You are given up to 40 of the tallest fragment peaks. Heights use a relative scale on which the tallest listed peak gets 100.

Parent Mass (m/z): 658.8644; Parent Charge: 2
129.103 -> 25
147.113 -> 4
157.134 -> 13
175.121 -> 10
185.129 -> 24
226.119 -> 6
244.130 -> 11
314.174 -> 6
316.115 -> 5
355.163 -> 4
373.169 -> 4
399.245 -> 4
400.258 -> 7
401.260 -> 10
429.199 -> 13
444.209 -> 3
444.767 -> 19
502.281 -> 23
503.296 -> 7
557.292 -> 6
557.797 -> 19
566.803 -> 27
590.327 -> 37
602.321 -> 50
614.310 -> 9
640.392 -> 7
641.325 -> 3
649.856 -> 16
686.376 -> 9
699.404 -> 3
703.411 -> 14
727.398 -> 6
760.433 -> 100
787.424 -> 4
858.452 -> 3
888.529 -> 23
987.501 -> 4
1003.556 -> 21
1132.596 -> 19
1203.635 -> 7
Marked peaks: 157.134 [a2], 175.121 [y1], 185.129 [b2], 244.130 [int(DK)], 314.174 [b3], 316.115 [int(AED)], 429.199 [b4], 444.209 [int(AEDK)], 444.767 [y8 2+], 502.281 [y9 2+], 503.296 [y4], 557.292 [b5], 557.797 [y10-H2O 2+], 566.803 [y10 2+], 590.327 [y5], 602.321 [y11 2+], 614.310 [b6], 649.856 [prec-H2O 2+], 699.404 [a7], 703.411 [y6], 727.398 [b7], 760.433 [y7], 888.529 [y8], 1003.556 [y9], 1132.596 [y10], 1203.635 [y11]
Suggested sequence: IAEDKGISSQLR
Estimated confidence: high
Molecular formula: C55H97N17O20
Theoretical neutral mass: 1315.7096 Da
Share of listed intensity explained: 84%
Cleavages seen: 9 of 11
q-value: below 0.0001
Species: Methanococcus maripaludis
Order not shown by the fragments: S9-L11

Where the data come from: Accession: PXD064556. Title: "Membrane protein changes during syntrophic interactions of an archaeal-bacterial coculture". Organisms in this study: Nitratidesulfovibrio vulgaris str. Hildenborough and Methanococcus maripaludis S2. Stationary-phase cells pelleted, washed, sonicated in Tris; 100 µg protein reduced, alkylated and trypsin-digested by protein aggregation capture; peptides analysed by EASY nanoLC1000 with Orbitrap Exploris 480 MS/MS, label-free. Sample conditions: treatment: monoculture; material: whole cells; medium: CCMA medium, anaerobic, 37 °C; time: stationary phase. Cleavage enzyme: trypsin. Run on Orbitrap Exploris 480, fragmented with HCD.